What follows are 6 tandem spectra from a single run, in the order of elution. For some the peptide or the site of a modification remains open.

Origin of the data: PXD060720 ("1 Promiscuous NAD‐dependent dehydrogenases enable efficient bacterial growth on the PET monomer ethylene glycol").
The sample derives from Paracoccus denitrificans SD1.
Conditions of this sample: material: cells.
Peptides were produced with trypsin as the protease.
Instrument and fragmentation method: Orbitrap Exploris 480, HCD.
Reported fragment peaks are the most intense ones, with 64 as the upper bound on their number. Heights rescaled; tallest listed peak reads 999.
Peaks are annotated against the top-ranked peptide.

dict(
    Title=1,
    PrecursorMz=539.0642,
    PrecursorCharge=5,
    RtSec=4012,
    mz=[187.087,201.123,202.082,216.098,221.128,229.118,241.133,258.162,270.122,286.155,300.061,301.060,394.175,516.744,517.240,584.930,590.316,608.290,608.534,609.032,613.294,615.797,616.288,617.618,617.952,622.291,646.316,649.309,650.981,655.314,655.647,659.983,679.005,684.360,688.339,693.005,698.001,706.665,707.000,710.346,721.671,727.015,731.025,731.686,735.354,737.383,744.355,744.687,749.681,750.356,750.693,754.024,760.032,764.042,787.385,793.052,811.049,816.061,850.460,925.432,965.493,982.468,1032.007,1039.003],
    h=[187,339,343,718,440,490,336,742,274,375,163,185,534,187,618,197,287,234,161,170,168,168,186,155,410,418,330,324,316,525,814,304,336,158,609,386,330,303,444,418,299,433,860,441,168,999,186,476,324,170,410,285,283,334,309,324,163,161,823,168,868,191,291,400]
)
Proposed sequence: unidentified

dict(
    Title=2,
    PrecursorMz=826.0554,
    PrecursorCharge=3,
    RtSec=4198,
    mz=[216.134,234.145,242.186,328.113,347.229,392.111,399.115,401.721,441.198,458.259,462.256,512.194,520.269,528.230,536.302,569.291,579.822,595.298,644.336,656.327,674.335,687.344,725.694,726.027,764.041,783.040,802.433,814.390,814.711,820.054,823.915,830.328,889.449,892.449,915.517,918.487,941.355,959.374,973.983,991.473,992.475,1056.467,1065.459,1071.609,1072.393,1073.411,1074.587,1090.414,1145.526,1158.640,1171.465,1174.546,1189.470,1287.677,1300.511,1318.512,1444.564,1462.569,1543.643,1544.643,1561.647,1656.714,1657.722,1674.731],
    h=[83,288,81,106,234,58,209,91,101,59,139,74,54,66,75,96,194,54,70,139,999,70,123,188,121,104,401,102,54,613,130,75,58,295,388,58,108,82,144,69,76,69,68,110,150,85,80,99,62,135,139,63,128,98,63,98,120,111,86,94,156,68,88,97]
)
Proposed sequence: none found

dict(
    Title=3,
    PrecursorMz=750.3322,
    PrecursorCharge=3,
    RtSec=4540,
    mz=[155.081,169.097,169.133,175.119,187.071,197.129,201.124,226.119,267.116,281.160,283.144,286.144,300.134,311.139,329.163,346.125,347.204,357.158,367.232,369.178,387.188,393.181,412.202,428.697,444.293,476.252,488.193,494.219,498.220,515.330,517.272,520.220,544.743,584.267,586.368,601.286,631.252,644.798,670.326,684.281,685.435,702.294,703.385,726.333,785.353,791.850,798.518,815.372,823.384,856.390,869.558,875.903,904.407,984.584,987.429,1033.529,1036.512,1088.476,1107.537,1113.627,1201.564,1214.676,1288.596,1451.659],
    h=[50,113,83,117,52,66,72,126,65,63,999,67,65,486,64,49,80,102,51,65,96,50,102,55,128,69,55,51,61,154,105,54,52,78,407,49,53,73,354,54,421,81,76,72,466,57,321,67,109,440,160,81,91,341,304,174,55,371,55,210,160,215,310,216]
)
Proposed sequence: not identified
Some peaks fit a peptide that may have been co-isolated: ADVTEDALVAAGVIR, charge 2, m/z 750.41; its peaks: y1 (175.119), b2 (187.071), b4 (387.188), y4 (444.293), y5 (515.330), y6 (586.368), b6 (631.252), y7 (685.435), b7 (702.294), y8 (798.518), y9 (869.558), y10 (984.584), y11 (1113.627), y12 (1214.676)

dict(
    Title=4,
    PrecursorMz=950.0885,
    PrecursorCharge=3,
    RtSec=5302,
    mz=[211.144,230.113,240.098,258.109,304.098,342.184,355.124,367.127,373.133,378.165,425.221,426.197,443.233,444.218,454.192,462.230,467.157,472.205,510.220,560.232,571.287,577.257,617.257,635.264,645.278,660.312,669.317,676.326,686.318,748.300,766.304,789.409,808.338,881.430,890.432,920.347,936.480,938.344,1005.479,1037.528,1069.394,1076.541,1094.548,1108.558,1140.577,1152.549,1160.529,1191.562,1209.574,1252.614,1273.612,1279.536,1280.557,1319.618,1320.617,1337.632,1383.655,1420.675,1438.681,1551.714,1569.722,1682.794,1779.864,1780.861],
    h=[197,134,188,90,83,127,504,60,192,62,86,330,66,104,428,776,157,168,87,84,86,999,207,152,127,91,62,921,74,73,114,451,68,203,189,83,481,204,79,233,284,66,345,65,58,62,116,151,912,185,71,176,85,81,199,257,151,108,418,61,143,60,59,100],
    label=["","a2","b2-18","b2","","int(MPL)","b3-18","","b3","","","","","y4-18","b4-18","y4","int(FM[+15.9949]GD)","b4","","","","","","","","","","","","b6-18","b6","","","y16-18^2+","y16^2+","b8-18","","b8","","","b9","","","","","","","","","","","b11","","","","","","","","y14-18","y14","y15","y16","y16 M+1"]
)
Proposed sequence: EQDVFM[+15.9949]GDMPLM[+15.9949]TQNGTFVVNGTER, fairly high, 90%
Monoisotopic mass: 2847.2514 Da
Bonds covered: 9 of 24
Source protein: DNA-directed RNA polymerase subunit beta (rpoB, A0A533I081)
Taxon: Paracoccus denitrificans
Order not shown by the fragments: E1-Q2, F5-M6, G7-D8, M12-N21, G22-R25

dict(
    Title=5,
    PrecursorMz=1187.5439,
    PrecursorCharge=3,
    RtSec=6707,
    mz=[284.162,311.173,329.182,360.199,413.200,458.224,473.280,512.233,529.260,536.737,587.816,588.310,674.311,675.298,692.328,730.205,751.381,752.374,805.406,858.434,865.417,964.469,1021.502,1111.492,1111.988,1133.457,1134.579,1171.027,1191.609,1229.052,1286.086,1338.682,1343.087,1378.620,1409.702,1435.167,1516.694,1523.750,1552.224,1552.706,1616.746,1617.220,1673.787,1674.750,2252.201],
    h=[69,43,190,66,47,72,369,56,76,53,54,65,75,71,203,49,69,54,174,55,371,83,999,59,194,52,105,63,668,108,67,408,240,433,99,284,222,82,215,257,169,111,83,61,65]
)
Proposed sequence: unknown

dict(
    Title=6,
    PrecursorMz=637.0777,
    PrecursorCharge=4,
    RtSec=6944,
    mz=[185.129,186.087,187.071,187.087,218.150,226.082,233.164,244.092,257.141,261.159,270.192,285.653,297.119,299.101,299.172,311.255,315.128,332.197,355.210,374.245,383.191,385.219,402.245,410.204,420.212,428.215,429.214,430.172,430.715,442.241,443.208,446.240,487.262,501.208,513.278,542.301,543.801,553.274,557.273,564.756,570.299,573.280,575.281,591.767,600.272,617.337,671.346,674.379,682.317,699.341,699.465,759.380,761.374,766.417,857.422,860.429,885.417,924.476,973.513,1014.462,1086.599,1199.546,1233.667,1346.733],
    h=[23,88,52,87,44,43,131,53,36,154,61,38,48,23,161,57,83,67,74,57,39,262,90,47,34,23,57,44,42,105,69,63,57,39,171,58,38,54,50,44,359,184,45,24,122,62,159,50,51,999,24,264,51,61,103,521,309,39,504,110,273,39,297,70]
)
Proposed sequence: unidentified